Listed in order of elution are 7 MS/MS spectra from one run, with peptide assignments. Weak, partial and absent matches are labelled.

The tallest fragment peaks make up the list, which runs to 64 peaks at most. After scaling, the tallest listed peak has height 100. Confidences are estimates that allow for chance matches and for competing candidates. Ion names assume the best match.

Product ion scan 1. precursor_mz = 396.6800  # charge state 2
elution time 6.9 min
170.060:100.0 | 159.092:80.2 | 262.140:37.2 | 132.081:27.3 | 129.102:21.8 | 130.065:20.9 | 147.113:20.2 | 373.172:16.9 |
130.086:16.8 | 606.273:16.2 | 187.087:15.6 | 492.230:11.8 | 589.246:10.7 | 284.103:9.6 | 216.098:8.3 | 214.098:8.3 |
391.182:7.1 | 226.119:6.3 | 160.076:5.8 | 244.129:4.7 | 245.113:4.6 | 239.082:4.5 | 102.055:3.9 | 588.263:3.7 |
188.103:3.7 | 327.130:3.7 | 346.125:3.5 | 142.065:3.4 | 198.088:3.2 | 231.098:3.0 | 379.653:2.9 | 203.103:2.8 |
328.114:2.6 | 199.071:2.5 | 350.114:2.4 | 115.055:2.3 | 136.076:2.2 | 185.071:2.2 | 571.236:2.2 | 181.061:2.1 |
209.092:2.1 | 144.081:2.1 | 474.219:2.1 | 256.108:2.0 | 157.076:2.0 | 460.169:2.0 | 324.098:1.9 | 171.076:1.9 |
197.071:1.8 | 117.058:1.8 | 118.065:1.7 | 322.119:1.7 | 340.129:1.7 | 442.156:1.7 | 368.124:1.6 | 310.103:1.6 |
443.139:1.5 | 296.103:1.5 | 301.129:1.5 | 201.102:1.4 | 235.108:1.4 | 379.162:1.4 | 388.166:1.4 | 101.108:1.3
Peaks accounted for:
147.113  y1 +K
262.140  y2 +D
606.273  y6
129.102  y1-18
130.086  y1-17
244.129  y2-18
245.113  y2-17
588.263  y6-18
589.246  y6-17
388.166  p-17(2+)
101.108  immonium K
159.092  immonium W
Proposed sequence: WADSADK
Probability: 40%
Next best: something else 60%

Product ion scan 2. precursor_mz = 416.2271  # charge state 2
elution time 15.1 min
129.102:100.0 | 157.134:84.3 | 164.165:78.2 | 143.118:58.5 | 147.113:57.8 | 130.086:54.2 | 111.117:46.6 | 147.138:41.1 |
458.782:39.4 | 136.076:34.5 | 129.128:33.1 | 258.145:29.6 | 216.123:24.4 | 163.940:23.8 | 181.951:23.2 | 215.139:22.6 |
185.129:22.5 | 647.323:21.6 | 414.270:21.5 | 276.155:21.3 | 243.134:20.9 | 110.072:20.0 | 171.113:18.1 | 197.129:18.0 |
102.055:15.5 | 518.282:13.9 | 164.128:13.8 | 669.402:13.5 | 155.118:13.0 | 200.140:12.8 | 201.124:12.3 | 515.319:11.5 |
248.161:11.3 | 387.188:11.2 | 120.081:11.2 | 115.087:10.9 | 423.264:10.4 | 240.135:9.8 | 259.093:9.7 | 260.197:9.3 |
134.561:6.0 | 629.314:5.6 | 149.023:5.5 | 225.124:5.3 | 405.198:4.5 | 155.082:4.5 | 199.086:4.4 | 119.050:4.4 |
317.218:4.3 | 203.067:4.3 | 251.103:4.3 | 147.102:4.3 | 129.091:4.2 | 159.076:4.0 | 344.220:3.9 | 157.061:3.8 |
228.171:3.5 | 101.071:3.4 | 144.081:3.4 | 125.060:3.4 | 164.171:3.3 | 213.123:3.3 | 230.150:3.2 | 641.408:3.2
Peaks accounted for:
147.113  y1 +K
276.155  y2 +E
405.198  y3 +E
518.282  y4 +L
647.323  y5 +E
185.129  b2 +LA
129.102  y1-18
130.086  y1-17
258.145  y2-18
387.188  y3-18
629.314  y5-18
157.134  a2
102.055  immonium E
Proposed sequence: LAELEEK
Probability: 40%
Next best: IAELEEK 40%; IAIEEEK 10%; something else 10%

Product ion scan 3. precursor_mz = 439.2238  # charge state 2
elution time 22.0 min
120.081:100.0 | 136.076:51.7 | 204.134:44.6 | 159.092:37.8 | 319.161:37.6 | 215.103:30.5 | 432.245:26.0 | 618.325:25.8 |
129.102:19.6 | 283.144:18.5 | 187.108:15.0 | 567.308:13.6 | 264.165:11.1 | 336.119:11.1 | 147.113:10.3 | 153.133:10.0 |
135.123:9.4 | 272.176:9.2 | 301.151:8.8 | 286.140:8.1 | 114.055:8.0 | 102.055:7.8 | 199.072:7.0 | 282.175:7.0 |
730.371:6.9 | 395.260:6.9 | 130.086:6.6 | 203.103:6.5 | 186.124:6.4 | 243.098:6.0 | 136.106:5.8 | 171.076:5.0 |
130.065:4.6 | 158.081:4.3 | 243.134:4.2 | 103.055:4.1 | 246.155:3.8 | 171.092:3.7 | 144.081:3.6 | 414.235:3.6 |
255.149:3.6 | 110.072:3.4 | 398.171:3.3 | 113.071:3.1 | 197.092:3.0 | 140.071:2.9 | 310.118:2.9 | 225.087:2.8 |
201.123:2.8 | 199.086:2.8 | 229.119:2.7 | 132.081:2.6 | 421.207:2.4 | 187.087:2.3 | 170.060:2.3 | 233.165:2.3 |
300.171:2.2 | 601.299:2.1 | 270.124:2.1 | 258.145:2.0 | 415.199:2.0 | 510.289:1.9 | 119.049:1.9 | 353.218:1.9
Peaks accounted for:
147.113  y1 +K
204.134  y2 +G
319.161  y3 +D
258.145  b2 +KE
129.102  y1-18
130.086  y1-17
186.124  y2-18
187.108  y2-17
301.151  y3-18
102.055  immonium E
120.081  immonium F
Proposed sequence: KEFPGDGK
Probability: 15%
Next best: IWDSATGK 10%; something else 75%
The fragments do not clearly separate these candidates.

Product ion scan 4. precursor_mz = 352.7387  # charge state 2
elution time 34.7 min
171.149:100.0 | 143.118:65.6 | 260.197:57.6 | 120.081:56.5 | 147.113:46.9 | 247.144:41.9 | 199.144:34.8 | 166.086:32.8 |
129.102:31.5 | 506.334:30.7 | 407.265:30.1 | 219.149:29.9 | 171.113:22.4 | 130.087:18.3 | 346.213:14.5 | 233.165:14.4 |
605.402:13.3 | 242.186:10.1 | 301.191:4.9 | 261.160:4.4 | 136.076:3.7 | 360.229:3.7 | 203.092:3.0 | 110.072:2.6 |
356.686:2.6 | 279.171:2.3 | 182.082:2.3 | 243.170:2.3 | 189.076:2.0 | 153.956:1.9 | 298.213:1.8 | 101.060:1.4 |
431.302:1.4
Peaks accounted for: no assignments
Proposed sequence: no reliable match

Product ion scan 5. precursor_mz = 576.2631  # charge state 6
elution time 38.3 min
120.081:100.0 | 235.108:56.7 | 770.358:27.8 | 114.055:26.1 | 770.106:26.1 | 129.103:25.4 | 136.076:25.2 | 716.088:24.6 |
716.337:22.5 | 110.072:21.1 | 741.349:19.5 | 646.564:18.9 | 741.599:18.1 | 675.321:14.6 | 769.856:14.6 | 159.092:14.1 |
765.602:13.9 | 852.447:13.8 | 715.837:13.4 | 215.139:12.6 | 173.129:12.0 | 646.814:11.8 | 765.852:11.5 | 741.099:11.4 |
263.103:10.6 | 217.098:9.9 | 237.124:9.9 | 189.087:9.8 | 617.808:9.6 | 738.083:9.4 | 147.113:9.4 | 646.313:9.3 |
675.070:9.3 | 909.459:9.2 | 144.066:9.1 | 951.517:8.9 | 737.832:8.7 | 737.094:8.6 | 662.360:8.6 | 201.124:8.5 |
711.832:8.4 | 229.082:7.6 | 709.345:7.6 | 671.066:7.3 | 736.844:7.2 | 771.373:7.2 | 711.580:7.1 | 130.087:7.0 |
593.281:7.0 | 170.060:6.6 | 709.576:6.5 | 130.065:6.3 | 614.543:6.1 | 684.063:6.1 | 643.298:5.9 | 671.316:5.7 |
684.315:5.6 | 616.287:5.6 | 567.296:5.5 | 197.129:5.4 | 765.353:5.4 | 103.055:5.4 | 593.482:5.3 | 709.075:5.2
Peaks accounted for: no assignments
Proposed sequence: unassigned

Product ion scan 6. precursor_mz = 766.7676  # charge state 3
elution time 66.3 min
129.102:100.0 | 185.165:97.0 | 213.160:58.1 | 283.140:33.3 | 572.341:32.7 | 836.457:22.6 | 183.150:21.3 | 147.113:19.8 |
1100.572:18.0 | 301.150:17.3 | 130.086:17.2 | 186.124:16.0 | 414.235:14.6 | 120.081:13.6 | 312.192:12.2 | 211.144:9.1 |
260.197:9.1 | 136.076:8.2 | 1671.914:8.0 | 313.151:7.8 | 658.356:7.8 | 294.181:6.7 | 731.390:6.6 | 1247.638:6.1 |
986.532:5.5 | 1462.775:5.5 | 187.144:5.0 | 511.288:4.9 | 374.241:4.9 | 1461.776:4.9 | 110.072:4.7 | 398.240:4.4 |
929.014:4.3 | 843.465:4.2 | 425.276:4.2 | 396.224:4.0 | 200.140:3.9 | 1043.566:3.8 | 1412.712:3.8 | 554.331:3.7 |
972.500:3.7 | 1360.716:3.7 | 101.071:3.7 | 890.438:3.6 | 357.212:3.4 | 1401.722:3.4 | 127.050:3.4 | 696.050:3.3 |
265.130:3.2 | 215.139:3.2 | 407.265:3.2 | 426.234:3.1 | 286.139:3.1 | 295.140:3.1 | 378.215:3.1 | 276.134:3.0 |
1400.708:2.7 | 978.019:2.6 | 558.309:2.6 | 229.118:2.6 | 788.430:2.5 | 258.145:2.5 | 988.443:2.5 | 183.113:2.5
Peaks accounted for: no assignments
Proposed sequence: no peptide assigned

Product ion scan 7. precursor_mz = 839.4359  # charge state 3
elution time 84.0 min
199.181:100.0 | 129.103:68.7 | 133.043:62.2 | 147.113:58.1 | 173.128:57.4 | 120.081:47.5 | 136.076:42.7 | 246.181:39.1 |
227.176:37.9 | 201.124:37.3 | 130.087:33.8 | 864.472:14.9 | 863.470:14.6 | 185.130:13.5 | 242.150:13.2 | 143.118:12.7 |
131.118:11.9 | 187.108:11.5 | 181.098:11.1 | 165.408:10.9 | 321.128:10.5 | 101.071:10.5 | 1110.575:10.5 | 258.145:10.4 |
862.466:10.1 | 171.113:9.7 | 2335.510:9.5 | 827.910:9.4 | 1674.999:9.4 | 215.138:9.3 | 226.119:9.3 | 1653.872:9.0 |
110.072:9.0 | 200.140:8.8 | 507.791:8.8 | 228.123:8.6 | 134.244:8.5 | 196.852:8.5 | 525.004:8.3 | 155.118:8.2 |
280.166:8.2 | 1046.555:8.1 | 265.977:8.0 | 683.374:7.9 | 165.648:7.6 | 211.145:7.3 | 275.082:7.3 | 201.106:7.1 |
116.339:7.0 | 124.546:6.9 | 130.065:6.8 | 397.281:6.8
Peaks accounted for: no assignments
Proposed sequence: not identified

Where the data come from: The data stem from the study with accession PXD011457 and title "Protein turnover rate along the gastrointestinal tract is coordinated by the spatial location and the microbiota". Sample species: Mus musculus. Experimental condition: fraction: SAX fraction pH 3. The proteins had been digested by trypsin. Fragment ions were generated by HCD.